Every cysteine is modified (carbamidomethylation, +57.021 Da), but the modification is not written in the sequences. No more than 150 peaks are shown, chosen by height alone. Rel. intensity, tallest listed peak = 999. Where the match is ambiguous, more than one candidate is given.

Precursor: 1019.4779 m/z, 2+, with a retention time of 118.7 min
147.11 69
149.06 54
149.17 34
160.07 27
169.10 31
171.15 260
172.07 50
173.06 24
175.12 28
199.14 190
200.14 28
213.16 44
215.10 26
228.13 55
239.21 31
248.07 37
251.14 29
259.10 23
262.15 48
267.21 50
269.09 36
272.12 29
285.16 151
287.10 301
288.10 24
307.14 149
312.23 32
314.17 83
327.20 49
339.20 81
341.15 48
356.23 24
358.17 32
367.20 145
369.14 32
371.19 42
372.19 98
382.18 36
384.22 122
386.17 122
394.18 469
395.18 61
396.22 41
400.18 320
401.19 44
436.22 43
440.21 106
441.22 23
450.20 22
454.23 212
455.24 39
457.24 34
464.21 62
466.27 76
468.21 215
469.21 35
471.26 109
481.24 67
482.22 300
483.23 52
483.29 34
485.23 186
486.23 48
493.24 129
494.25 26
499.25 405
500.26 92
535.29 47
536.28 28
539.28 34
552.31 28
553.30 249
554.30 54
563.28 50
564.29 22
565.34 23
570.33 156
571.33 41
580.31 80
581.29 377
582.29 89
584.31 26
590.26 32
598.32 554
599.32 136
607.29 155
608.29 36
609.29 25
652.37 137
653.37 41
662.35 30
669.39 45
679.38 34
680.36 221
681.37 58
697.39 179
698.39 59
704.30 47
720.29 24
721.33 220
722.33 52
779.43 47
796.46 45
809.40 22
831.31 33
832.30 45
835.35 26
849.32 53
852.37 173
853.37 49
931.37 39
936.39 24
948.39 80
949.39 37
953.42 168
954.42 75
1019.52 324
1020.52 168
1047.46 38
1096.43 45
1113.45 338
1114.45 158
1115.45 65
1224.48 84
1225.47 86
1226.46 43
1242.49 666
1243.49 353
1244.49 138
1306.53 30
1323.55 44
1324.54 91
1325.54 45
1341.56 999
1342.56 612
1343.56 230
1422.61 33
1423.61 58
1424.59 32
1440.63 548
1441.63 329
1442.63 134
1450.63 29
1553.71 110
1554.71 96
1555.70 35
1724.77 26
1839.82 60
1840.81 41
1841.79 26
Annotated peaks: [(147.11, "y1 +K"), (307.14, "y2 +C"), (394.18, "y3 +S"), (493.24, "y4 +V"), (607.29, "y5 +N"), (721.33, "y6 +N"), (852.37, "y7 +M"), (953.42, "y8 +T"), (1113.45, "y9 +C"), (1242.49, "y10 +E"), (1341.56, "y11 +V"), (1440.63, "y12 +V"), (1553.71, "y13 +L"), (1724.77, "y15 +GN"), (199.14, "b2 +VV"), (314.17, "b3 +D"), (371.19, "b4 +G"), (485.23, "b5 +N"), (598.32, "b6 +L"), (697.39, "b7 +V"), (796.46, "b8 +V"), (590.26, "y5-NH3"), (704.30, "y6-NH3"), (835.35, "y7-NH3"), (936.39, "y8-NH3"), (1096.43, "y9-NH3"), (1224.48, "y10-H2O"), (1225.47, "y10-NH3"), (1323.55, "y11-H2O"), (1324.54, "y11-NH3"), (1422.61, "y12-H2O"), (1423.61, "y12-NH3"), (468.21, "b5-NH3"), (580.31, "b6-H2O"), (581.29, "b6-NH3"), (679.38, "b7-H2O"), (680.36, "b7-NH3"), (779.43, "b8-NH3"), (171.15, "a2"), (457.24, "a5"), (570.33, "a6"), (669.39, "a7"), (172.07, "internal GN"), (173.06, "internal DG"), (213.16, "internal LV"), (215.10, "internal VD"), (228.13, "internal NL"), (248.07, "internal SC"), (272.12, "internal VDG"), (285.16, "internal GNL"), (287.10, "internal DGN"), (312.23, "internal LVV"), (327.20, "internal NLV"), (384.22, "internal GNLV"), (386.17, "internal VDGN"), (400.18, "internal DGNL"), (288.10, "internal DGN 13C"), (395.18, "y3 13C"), (401.19, "internal DGNL 13C"), (469.21, "b5-NH3 13C"), (494.25, "y4 13C"), (571.33, "a6 13C"), (599.32, "b6 13C"), (608.29, "y5 13C"), (609.29, "y5 13C2"), (681.37, "b7-NH3 13C"), (698.39, "b7 13C"), (722.33, "y6 13C"), (853.37, "y7 13C"), (954.42, "y8 13C"), (1114.45, "y9 13C"), (1115.45, "y9 13C2"), (1243.49, "y10 13C"), (1244.49, "y10 13C2"), (1325.54, "y11-NH3 13C"), (1342.56, "y11 13C"), (1343.56, "y11 13C2"), (1441.63, "y12 13C"), (1442.63, "y12 13C2"), (1554.71, "y13 13C")]
Potential peptides:
1. VVDGNLVVECTMNNVSCK (confidence 0.99)
Modified residues: only the fixed ones | Formula: C82H140N24O30S3 | Calculated monoisotopic mass: 2036.9329 Da | Mass error: +4.1 ppm | Share of listed intensity explained: 72% | Bond coverage: 16 of 17 | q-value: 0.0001 | Protein: Fatty acid binding protein 4 (LOC100223994, H0ZN48) | Location: 109-126 | Protein's organism: Taeniopygia guttata | Order not fixed by the main ion series: none

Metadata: Sample from Taeniopygia guttata. Recorded for this sample: run type: fraction series; extract: RIPA buffer protein extract, SDS-PAGE in-gel tryptic digest. For digestion, trypsin was used. Instrument: Q Exactive (fragmentation by HCD).